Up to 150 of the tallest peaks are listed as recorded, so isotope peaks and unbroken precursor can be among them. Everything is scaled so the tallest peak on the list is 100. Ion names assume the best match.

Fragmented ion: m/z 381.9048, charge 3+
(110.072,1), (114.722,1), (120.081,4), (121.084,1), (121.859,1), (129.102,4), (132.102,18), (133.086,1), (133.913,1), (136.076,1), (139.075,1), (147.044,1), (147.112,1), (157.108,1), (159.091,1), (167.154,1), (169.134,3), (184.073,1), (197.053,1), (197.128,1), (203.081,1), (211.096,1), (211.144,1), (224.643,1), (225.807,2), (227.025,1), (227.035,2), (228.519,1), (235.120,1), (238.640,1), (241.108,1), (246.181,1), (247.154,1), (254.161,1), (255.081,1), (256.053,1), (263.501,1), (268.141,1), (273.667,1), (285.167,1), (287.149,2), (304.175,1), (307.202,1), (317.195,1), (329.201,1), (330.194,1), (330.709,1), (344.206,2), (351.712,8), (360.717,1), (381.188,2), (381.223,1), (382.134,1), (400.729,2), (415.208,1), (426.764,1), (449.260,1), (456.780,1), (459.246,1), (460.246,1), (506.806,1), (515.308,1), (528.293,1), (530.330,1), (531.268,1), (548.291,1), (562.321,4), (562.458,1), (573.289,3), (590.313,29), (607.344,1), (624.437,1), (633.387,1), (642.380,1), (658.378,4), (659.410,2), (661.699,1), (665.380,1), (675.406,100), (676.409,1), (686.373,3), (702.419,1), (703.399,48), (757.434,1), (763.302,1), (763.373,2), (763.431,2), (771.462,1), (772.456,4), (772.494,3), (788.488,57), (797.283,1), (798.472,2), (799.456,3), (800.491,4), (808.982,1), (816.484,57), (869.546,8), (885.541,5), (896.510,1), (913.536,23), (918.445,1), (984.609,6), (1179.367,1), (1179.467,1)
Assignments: 132.102 (y1 +L), 157.108 (b2^2+ +RR), 238.640 (b3^2+ +Y), 590.313 (b4 +N), 703.399 (b5 +I), 816.484 (b6 +I), 913.536 (b7 +P), 506.806 (b8^2+ +V), 459.246 (b3-17), 573.289 (b4-17), 287.149 (b4-17^2+), 686.373 (b5-17), 798.472 (b6-18), 799.456 (b6-17), 896.510 (b7-17), 562.321 (a4), 675.406 (a5), 788.488 (a6), 885.541 (a7), 169.134 (int(PV-28)), 197.128 (int(PV)), 211.144 (int(IP)), 136.076 (Imm-Y), 460.246 (b3-17 M+1), 676.409 (a5 M+1)
Candidate peptides:
  RRYNIIPVL (99%)
Mods: none
Molecular formula: C53H90N16O12
Calculated mass: 1142.6924 Da
Backbone bonds with an ion: 7 of 8
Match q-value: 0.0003
Taxon: Homo sapiens
Measured neutral mass: 1142.693 Da
Residues whose order the peaks leave open: none

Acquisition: Origin (species): Homo sapiens. The sample: material: lung tumor tissue; clinical group: non-small cell lung carcinoma; extract: MHC class I immunoprecipitation (W6/32), eluted peptides. The peptides were analyzed without enzymatic digestion. MS instrument: orbitrap.